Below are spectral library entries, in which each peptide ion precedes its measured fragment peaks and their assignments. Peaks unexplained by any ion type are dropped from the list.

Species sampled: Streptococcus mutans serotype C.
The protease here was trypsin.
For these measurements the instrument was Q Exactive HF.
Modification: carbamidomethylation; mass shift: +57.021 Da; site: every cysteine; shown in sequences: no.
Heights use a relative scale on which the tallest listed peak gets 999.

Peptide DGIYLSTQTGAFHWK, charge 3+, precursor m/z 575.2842
120.081 272 immonium F
129.066 90 internal-GA
129.102 250 y(1)-H2O
130.086 161 y(1)-NH3
136.076 999 immonium Y
145.061 69 a(2)
147.113 285 y(1)
159.091 907 immonium W
171.076 78 internal-ST-H2O
173.056 119 b(2)
189.087 77 internal-ST
201.123 75 internal-LS
230.113 92 internal-TQ
249.159 678 internal-IY-CO
258.146 271 a(3)
277.155 254 internal-IY
286.138 255 b(3)
324.144 114 internal-HW
333.192 232 y(2)
415.196 92 y(7)-NH3++
449.206 68 b(4)
470.251 200 y(3)
479.234 79 y(8)-NH3++
581.791 77 y(10)++
617.322 116 y(4)
638.331 131 y(11)++
745.379 365 y(6)
846.424 473 y(7)
957.461 169 y(8)-NH3
974.478 96 y(8)
1075.521 127 y(9)
1162.563 357 y(10)
Assignment confidence: 99%

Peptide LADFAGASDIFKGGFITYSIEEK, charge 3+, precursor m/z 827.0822
173.128 133 internal-SI-CO
185.128 620 b(2)
187.071 112 internal-AD
201.122 131 internal-SI
235.107 222 internal-DF-CO
263.103 138 internal-DF
276.169 122 internal-FK
300.154 999 b(3)
334.138 410 internal-ADF
387.186 383 y(3)-H2O
405.194 165 y(3)
419.229 217 internal-GFIT
605.313 383 y(5)
686.354 131 y(12)++
768.388 119 y(6)
869.421 400 y(7)
981.487 474 b(19)++
1017.012 216 y(19)++
1148.053 169 y(21)++
1243.631 872 y(11)
1371.707 438 y(12)
1518.768 208 y(13)
Assignment confidence: 99%

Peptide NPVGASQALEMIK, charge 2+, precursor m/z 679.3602
101.071 164 immonium Q
129.102 740 y(1)-H2O
130.086 188 y(1)-NH3
147.113 406 y(1)
195.077 160 b(2)-NH3
212.103 168 b(2)
228.135 91 internal-VGA
260.195 116 y(2)
293.161 298 b(3)-H2O
294.145 694 b(3)-NH3
311.172 328 b(3)
422.202 108 b(5)-NH3
520.280 104 y(4)
704.402 180 y(6)
919.484 319 y(8)
1047.548 999 y(10)
Assignment confidence: 99%

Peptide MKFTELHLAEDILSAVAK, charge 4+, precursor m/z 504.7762
143.118 25 internal-AV-CO
147.113 174 y(1)
159.076 107 internal-SA
171.113 25 internal-AV
185.128 47 internal-LA
200.139 94 y(2)-H2O
201.124 91 y(2)-NH3
218.149 523 y(2)
243.116 40 b(2)-NH3
251.150 96 internal-LH
254.149 80 internal-LSA-H2O
258.144 280 internal-SAV
260.142 183 b(2)
272.159 24 internal-LSA
316.113 24 internal-AED
317.217 209 y(3)
329.181 66 internal-SAVA
388.255 211 y(4)
407.209 119 b(3)
444.227 65 b(7)++
475.286 999 y(5)
481.239 22 internal-TELH
500.768 51 b(8)++
536.286 22 b(9)++
570.359 67 y(6)-H2O
588.370 377 y(6)
600.316 52 b(16)+++
600.808 49 b(10)++
601.310 54 b(10)++ iso1
637.296 23 b(5)
649.321 41 b(11)-H2O++
658.320 330 b(11)++
714.860 23 b(12)++
750.382 41 b(6)
887.442 109 b(7)
1000.527 54 b(8)
1315.642 198 b(11)
Assignment confidence: 99%

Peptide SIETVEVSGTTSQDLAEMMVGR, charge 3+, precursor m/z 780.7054
173.128 807 a(2)
175.119 116 y(1)
183.113 54 b(2)-H2O
201.123 510 b(2)
213.087 139 internal-ET-H2O
215.113 54 y(2)-NH3
216.097 56 internal-SQ
229.118 155 internal-VE
231.097 47 internal-ET
232.140 362 y(2)
244.092 64 internal-QD
312.156 142 b(3)-H2O
314.179 54 y(3)-NH3
330.166 213 b(3)
331.126 88 internal-SQD
331.207 228 y(3)
413.202 292 b(4)-H2O
431.214 171 b(4)
459.208 80 internal-ETVE
462.249 336 y(4)
512.272 245 b(5)-H2O
530.283 73 b(5)
593.289 537 y(5)
641.319 117 b(6)-H2O
704.319 55 y(6)-H2O
722.331 680 y(6)
740.389 83 b(7)-H2O
776.346 58 y(7)-NH3
793.368 999 y(7)
906.453 376 y(8)
1021.480 523 y(9)
1132.514 74 y(10)-NH3
1149.532 207 y(10)
1219.535 46 y(11)-NH3
1236.568 255 y(11)
1337.611 127 y(12)
1495.674 54 y(14)
1582.716 102 y(15)
Assignment confidence: 99%